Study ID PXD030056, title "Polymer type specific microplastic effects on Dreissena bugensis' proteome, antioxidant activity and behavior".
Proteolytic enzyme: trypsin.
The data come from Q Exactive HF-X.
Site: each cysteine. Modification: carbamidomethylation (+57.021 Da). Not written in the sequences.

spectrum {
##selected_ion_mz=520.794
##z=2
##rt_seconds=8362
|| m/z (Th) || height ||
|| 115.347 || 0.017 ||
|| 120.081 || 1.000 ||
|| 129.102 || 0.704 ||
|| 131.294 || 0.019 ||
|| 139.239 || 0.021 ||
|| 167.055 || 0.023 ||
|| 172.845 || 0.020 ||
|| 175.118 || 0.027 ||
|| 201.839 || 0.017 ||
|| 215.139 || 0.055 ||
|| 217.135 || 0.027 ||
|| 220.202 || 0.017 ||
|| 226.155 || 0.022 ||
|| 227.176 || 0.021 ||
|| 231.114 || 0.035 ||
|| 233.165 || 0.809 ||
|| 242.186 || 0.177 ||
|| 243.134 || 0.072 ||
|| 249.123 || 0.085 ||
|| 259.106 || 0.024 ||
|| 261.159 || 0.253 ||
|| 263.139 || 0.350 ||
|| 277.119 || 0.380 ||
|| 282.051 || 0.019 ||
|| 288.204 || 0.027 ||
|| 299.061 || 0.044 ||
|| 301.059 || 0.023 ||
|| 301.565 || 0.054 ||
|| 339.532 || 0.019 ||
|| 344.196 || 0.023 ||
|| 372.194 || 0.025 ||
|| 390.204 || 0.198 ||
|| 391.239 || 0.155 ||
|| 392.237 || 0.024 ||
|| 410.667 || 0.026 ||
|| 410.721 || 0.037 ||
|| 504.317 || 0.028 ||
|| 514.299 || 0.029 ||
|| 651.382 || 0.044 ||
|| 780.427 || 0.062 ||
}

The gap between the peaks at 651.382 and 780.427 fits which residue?
The difference is 129.045, which corresponds to glutamate (E), residue mass 129.043.

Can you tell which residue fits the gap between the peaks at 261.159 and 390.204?
The gap is 129.045, which matches glutamate (E), residue mass 129.043.

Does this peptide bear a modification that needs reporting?
Negative.

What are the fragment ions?
120.081 imm(F), 215.139 internal LE-CO, 226.155 internal KP, 233.165 a2, 242.186 internal IK, 243.134 internal LE, 249.123 internal EF-CO, 259.106 internal EF-H2O, 261.159 b2, 263.139 y2, 277.119 internal EF, 372.194 b3-H2O, 390.204 b3, 504.317 y4, 651.382 y5, 780.427 y6

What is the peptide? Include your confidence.
1. FLEFIKPF 98%

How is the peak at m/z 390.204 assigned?
The ion b3 gives the peak at m/z 390.204; it corresponds to the first 3 residues (FLE), charge 1+.

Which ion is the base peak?
m/z 120.081, ion imm(F), the immonium ion of phenylalanine.